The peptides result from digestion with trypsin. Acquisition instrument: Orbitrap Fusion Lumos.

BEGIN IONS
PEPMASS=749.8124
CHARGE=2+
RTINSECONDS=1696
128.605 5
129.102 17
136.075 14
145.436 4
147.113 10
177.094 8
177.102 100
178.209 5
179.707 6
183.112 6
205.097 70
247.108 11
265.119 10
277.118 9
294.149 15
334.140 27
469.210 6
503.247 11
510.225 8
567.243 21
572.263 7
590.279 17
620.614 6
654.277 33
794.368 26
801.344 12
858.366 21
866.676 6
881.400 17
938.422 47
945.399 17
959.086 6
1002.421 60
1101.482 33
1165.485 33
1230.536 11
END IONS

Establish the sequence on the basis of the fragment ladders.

The neutral mass calculated from the precursor m/z 749.8124 and charge 2+ is 1497.610 Da.

y series, read from the C-terminus, starting from water plus a proton (19.018):
y1 147.113: +128.095 = K
y2 294.149: +147.036 = M(+15.99)
y4 510.225: +216.076 = a gap that could be D + T, or E + S
y5 567.243: +57.018 = G
y6 654.277: +87.034 = S
y7 801.344: +147.067 = F
y8 858.366: +57.022 = G
y9 945.399: +87.033 = S
y10 1002.421: +57.022 = G
y11 1165.485: +163.064 = Y
Step from the last y ion to MH+: 333.13 = a gap that could be F + W, or M(+15.99) + W

From the N-terminus, the b series, with one proton (1.007) as its origin:
b2 205.097: +204.090 = a gap that could be F + G
b3 334.140: +129.043 = E

The steps fix <204.090>EYGSGFSG<216.076>M(+15.99)K, where a mass stands for residues that they leave open.

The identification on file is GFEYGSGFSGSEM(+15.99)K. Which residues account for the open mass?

The gap of 204.090 is GF, calculated 204.090.
The gap of 216.076 is SE, calculated 216.075.
Peptide mass: 1497.608 Da (calculated).

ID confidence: almost certain, 99%
Annotation: 129.102 = y1-H2O, 136.075 = imm. Y, 147.113 = y1, 177.102 = a2, 205.097 = b2, 277.118 = y2-NH3, 294.149 = y2, 334.140 = b3, 503.247 = y5-CH4SO, 510.225 = y4, 567.243 = y5, 590.279 = y6-CH4SO, 654.277 = y6, 794.368 = y8-CH4SO, 801.344 = y7, 858.366 = y8, 881.400 = y9-CH4SO, 938.422 = y10-CH4SO, 945.399 = y9, 1002.421 = y10, 1101.482 = y11-CH4SO, 1165.485 = y11